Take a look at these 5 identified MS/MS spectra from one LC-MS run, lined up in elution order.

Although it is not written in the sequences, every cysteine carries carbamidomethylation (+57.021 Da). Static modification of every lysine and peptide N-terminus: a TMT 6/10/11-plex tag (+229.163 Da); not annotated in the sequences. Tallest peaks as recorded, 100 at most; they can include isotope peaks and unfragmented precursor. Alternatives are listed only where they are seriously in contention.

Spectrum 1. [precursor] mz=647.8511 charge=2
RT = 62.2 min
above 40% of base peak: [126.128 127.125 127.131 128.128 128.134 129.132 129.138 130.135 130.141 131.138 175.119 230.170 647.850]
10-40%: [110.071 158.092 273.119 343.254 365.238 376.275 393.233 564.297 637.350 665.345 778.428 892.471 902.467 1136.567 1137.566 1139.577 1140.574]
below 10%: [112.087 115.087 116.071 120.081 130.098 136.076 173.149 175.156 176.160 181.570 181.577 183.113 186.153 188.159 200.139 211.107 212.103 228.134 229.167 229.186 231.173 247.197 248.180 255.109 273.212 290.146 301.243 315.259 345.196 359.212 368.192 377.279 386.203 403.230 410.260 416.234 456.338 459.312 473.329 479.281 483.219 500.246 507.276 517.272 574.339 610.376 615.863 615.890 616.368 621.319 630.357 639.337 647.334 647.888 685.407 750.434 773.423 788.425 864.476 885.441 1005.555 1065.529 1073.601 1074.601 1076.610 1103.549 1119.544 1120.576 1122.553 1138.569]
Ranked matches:
* YNGTLNLDR 99%
Molecular formula: C53[13C]4H92N15[15N]O18
Explained intensity: 75%
Cleavages seen: 8 of 8
Protein match: Fatty acid synthase (Fasn, P19096)
Precursor neutral mass: 1293.688 Da
Peak annotations: [(175.119, "y1+"), (290.146, "y2+"), (403.230, "y3+"), (517.272, "y4+"), (630.357, "y5+"), (788.425, "y7+"), (902.467, "y8+"), (393.233, "b1+"), (507.276, "b2+"), (564.297, "b3+"), (665.345, "b4+"), (778.428, "b5+"), (892.471, "b6+"), (1005.555, "b7+"), (1120.576, "b8+"), (158.092, "y1-NH3+"), (273.119, "y2-NH3+"), (386.203, "y3-NH3+"), (500.246, "y4-NH3+"), (885.441, "y8-NH3+"), (1103.549, "b8-NH3+"), (365.238, "a1+"), (479.281, "a2+"), (637.350, "a4+"), (750.434, "a5+"), (864.476, "a6+"), (639.337, "precursor-NH3++"), (647.850, "precursor++"), (112.087, "imm R-NH3"), (136.076, "imm Y"), (230.170, "intact tag"), (126.128, "reporter"), (127.125, "reporter"), (127.131, "reporter"), (128.128, "reporter"), (128.134, "reporter"), (129.132, "reporter"), (129.138, "reporter"), (130.135, "reporter"), (130.141, "reporter"), (131.138, "reporter"), (231.173, "intact tag isotope")]

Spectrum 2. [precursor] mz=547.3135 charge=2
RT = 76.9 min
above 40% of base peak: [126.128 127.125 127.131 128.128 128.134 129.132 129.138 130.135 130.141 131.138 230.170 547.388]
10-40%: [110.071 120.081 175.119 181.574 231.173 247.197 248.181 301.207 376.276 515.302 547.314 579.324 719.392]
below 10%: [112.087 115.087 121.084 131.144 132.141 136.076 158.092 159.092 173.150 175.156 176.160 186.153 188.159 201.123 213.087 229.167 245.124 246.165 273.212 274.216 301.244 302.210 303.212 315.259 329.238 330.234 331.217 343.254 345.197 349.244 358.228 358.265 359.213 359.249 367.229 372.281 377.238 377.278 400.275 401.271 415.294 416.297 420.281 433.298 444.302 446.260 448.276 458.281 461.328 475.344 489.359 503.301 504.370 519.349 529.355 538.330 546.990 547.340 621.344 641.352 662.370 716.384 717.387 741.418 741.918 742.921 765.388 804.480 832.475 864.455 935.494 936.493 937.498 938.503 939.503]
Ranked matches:
* VADFGLSR 90%
* LGDFGLSR 5%
More than one peptide fits the precursor and some of the fragments.
Molecular formula: C46[13C]4H81N12[15N]O14
Explained intensity: 65%
Cleavages seen: 7 of 7
Precursor neutral mass: 1092.612 Da
Peak annotations under the best match: [(175.119, "y1+"), (579.324, "y5+"), (765.388, "y7+"), (329.238, "b1+"), (400.275, "b2+"), (515.302, "b3+"), (662.370, "b4+"), (719.392, "b5+"), (832.475, "b6+"), (158.092, "y1-NH3+"), (245.124, "y2-NH3+"), (301.244, "a1+"), (372.281, "a2+"), (804.480, "a6+"), (547.314, "precursor++"), (112.087, "imm R-NH3"), (120.081, "imm F"), (230.170, "intact tag"), (126.128, "reporter"), (127.125, "reporter"), (127.131, "reporter"), (128.128, "reporter"), (128.134, "reporter"), (129.132, "reporter"), (129.138, "reporter"), (130.135, "reporter"), (130.141, "reporter"), (131.138, "reporter"), (131.144, "reporter"), (121.084, "imm F isotope"), (132.141, "reporter isotope"), (231.173, "intact tag isotope")]

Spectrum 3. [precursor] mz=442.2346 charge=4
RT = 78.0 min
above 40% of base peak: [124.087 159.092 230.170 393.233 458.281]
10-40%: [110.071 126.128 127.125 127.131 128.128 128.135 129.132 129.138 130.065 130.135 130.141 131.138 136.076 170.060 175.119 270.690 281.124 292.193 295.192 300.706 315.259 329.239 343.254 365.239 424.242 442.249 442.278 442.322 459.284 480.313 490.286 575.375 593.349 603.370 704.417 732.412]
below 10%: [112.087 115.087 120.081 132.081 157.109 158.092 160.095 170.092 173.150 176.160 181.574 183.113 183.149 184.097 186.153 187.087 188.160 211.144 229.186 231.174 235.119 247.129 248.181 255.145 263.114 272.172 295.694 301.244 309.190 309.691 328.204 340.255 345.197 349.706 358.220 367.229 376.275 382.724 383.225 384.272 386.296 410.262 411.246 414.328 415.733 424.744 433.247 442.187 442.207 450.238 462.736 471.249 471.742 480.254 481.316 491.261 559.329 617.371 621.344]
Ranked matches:
* LDYWEDDLRRR 99%
Molecular formula: C75[13C]4H121N22[15N]O23
Explained intensity: 47%
Cleavages seen: 8 of 10
Precursor neutral mass: 1764.909 Da
Peak annotations: [(175.119, "y1+"), (300.706, "y4++"), (358.220, "y5++"), (415.733, "y6++"), (480.254, "y7++"), (343.254, "b1+"), (458.281, "b2+"), (621.344, "b3+"), (157.109, "y1-H2O+"), (158.092, "y1-NH3+"), (292.193, "y4-NH3++"), (349.706, "y5-NH3++"), (471.249, "y7-H2O++"), (471.742, "y7-NH3++"), (315.259, "a1+"), (593.349, "a3+"), (112.087, "imm R-NH3"), (136.076, "imm Y"), (159.092, "imm W"), (230.170, "intact tag"), (126.128, "reporter"), (127.125, "reporter"), (127.131, "reporter"), (128.128, "reporter"), (128.135, "reporter"), (129.132, "reporter"), (129.138, "reporter"), (130.135, "reporter"), (130.141, "reporter"), (131.138, "reporter"), (160.095, "imm W isotope"), (231.174, "intact tag isotope"), (459.284, "b2+ isotope")]

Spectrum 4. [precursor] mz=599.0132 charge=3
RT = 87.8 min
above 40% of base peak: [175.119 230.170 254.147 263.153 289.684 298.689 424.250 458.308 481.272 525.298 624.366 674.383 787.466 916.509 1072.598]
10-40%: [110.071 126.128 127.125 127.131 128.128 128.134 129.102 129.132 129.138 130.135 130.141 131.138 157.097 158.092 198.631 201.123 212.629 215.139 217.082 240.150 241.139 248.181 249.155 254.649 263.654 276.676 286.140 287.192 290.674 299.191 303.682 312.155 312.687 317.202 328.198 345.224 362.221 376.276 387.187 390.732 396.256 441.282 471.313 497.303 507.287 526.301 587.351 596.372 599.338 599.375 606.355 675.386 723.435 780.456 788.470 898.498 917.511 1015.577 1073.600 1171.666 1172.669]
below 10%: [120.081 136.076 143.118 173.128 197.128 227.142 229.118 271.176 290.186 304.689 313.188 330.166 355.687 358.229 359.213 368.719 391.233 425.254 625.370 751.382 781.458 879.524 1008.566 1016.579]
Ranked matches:
* GHTVVGVEISEIGIR 99%
Molecular formula: C76[13C]4H136N21[15N]O24
Explained intensity: 77%
Cleavages seen: 13 of 14
Protein match: Thiopurine S-methyltransferase (Tpmt, O55060)
Precursor neutral mass: 1794.018 Da
Peak annotations: [(175.119, "y1+"), (345.224, "y3+"), (458.308, "y4+"), (587.351, "y5+"), (674.383, "y6+"), (787.466, "y7+"), (916.509, "y8+"), (1015.577, "y9+"), (1072.598, "y10+"), (1171.666, "y11+"), (287.192, "b1+"), (424.250, "b2+"), (212.629, "b2++"), (525.298, "b3+"), (263.153, "b3++"), (624.366, "b4+"), (312.687, "b4++"), (723.435, "b5+"), (362.221, "b5++"), (780.456, "b6+"), (390.732, "b6++"), (879.524, "b7+"), (1008.566, "b8+"), (158.092, "y1-NH3+"), (271.176, "y2-NH3+"), (328.198, "y3-NH3+"), (441.282, "y4-NH3+"), (898.498, "y8-H2O+"), (507.287, "b3-H2O+"), (254.147, "b3-H2O++"), (606.355, "b4-H2O+"), (303.682, "b4-H2O++"), (396.256, "a2+"), (497.303, "a3+"), (596.372, "a4+"), (129.102, "internal VG-CO"), (157.097, "internal VG"), (173.128, "internal TV-CO"), (201.123, "internal TV"), (217.082, "internal SE"), (229.118, "internal VE"), (286.140, "internal GVE"), (312.155, "internal EIS-H2O"), (330.166, "internal EIS"), (387.187, "internal SEIG"), (110.071, "imm H"), (230.170, "intact tag"), (126.128, "reporter"), (127.125, "reporter"), (127.131, "reporter"), (128.128, "reporter"), (128.134, "reporter"), (129.132, "reporter"), (129.138, "reporter"), (130.135, "reporter"), (130.141, "reporter"), (131.138, "reporter"), (254.649, "b3-H2O++ isotope"), (263.654, "b3++ isotope"), (313.188, "b4++ isotope"), (391.233, "b6++ isotope"), (425.254, "b2+ isotope"), (526.301, "b3+ isotope"), (625.370, "b4+ isotope"), (675.386, "y6+ isotope"), (781.458, "b6+ isotope"), (788.470, "y7+ isotope"), (917.511, "y8+ isotope"), (1016.579, "y9+ isotope"), (1073.600, "y10+ isotope"), (1172.669, "y11+ isotope")]

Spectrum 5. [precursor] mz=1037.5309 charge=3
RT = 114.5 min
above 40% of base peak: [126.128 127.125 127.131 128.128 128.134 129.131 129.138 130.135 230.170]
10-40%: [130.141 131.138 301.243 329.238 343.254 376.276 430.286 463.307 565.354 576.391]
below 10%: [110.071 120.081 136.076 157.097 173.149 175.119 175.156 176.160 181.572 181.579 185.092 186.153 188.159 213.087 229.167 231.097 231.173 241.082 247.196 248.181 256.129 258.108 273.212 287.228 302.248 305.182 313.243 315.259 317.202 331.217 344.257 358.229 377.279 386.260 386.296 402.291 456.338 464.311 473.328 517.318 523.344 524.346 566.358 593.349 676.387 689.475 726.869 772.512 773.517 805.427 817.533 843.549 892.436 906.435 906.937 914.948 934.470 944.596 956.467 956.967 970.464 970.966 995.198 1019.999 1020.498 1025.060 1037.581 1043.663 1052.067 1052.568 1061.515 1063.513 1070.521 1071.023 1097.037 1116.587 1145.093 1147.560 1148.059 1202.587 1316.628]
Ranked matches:
* VTYM(ox)EEERNFTTEQVTAM(ox)LLSK 90%
Molecular formula: C129[13C]8H222N30[15N]2O45S2
Explained intensity: 78%
Cleavages seen: 7 of 21
Protein match: Heat shock 70 kDa protein 4 (Hspa4, Q61316)
Precursor neutral mass: 3109.571 Da
Peak annotations: [(376.276, "y1+"), (463.307, "y2+"), (576.391, "y3+"), (689.475, "y4+"), (329.238, "b1+"), (430.286, "b2+"), (593.349, "b3+"), (772.512, "y5-CH4SO+"), (843.549, "y6-CH4SO+"), (944.596, "y7-CH4SO+"), (1043.663, "y8-CH4SO+"), (676.387, "b4-CH4SO+"), (805.427, "b5-CH4SO+"), (934.470, "b6-CH4SO+"), (1063.513, "b7-CH4SO+"), (301.243, "a1+"), (402.291, "a2+"), (565.354, "a3+"), (120.081, "imm F"), (136.076, "imm Y"), (230.170, "intact tag"), (126.128, "reporter"), (127.125, "reporter"), (127.131, "reporter"), (128.128, "reporter"), (128.134, "reporter"), (129.131, "reporter"), (129.138, "reporter"), (130.135, "reporter"), (130.141, "reporter"), (131.138, "reporter"), (231.173, "intact tag isotope"), (302.248, "a1+ isotope"), (377.279, "y1+ isotope"), (464.311, "y2+ isotope"), (566.358, "a3+ isotope"), (773.517, "y5-CH4SO+ isotope")]

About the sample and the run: The material is from Mus musculus. The sample was digested using trypsin. Acquisition: HCD on Orbitrap Eclipse.